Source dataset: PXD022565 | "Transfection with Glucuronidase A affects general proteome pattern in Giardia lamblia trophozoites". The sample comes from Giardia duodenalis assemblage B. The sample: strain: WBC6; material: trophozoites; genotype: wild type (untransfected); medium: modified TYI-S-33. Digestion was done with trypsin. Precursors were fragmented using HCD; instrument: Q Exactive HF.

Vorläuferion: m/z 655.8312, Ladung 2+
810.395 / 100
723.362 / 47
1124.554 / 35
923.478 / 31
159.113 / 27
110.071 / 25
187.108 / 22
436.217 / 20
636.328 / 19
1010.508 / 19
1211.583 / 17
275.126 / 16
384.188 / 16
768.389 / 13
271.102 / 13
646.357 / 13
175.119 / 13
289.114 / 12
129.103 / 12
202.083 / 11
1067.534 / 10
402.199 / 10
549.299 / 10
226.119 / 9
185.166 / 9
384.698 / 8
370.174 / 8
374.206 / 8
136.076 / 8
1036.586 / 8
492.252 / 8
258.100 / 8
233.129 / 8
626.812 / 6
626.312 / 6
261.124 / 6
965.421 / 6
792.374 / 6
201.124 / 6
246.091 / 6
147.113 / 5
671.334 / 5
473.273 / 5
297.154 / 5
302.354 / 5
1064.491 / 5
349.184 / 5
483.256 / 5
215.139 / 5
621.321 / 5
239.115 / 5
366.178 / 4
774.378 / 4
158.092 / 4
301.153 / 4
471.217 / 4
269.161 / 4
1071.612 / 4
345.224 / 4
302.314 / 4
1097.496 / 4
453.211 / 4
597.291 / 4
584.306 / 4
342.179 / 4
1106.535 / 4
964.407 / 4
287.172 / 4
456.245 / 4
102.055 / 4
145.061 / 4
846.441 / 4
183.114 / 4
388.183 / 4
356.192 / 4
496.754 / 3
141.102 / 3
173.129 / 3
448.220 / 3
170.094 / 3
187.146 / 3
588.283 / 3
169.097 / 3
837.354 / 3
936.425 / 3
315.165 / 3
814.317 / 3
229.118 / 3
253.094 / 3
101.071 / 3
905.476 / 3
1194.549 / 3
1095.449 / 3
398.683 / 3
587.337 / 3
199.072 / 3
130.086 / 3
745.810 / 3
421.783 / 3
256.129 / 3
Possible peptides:
1) VSGGSLSSSLSSSR | 99%
PTMs: none | Molecular formula: C51H91N17O23 | Calculated monoisotopic mass: 1309.6474 Da | Mass error: +0.4 ppm | Cleavages seen: 12 of 13 | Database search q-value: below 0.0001 | Stretches of unproven order: none
Ion assignments: 145.06: internal-SG; 158.09: y1-NH3; 159.11: a2; 169.10: b2-H2O; 173.13: internal-SL-CO; 175.12: y1; 183.11: internal-SL-H2O; 187.11: b2; 201.12: internal-SL; 202.08: internal-SGG; 226.12: b3-H2O; 289.11: internal-SGGS; 301.15: b4; 315.17: internal-GGSL; 349.18: y3; 370.17: b5-H2O; 388.18: b5; 436.22: y4; 483.26: b6-H2O; 496.75: y10-H2O^2; 549.30: y5; 597.29: y13-H2O^2; 636.33: y6; 723.36: y7; 810.40: y8; 905.48: y9-H2O; 923.48: y9; 1010.51: y10; 1067.53: y11; 1106.54: y12-H2O; 1124.55: y12; 1194.55: y13-NH3; 1211.58: y13